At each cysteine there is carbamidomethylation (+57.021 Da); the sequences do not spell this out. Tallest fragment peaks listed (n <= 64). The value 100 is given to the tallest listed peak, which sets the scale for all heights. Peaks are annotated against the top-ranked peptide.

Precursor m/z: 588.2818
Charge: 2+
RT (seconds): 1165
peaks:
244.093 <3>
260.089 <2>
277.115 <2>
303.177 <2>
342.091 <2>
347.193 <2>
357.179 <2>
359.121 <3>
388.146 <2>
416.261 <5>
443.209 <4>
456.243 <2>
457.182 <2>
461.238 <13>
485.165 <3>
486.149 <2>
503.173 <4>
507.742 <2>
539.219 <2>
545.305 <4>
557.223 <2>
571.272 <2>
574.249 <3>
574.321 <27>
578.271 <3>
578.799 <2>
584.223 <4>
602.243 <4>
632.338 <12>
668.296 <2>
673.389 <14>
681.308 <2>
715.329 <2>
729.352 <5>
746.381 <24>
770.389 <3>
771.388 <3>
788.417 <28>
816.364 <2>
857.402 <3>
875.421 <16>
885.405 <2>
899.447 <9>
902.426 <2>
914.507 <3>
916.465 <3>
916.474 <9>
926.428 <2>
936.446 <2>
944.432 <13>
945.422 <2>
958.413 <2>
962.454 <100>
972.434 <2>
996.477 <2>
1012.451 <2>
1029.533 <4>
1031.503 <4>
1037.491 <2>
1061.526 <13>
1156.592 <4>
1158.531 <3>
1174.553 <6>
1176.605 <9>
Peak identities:
m/z 260.089: b3
m/z 347.193: y3
m/z 357.179: internal INE
m/z 359.121: internal DQD
m/z 388.146: b4
m/z 456.243: internal QDVI
m/z 461.238: y4
m/z 485.165: b5-H2O
m/z 486.149: b5-NH3
m/z 503.173: b5
m/z 507.742: y9-NH3++
m/z 574.249: a6
m/z 574.321: y5
m/z 602.243: b6
m/z 673.389: y6
m/z 715.329: b7
m/z 771.388: y7-NH3
m/z 788.417: y7
m/z 899.447: y8-NH3
m/z 916.474: y8
m/z 958.413: b9
m/z 1031.503: y9
Leading candidate: SGDQDVINEAK (prob. 0.99)
PTMs: none | Molecular formula: C47H78N14O21 | Calculated mass: 1174.5466 Da | Mass error: +2.1 ppm | Intensity explained: 33% | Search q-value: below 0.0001 | Order not shown by the fragments: S1-G2, A10-K11

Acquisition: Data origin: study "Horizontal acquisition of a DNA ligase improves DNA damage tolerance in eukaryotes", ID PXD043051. The sample originates from Adineta vaga. The sample: material: whole animal soluble protein extract. Protease used: trypsin. The instrument was timsTOF Pro.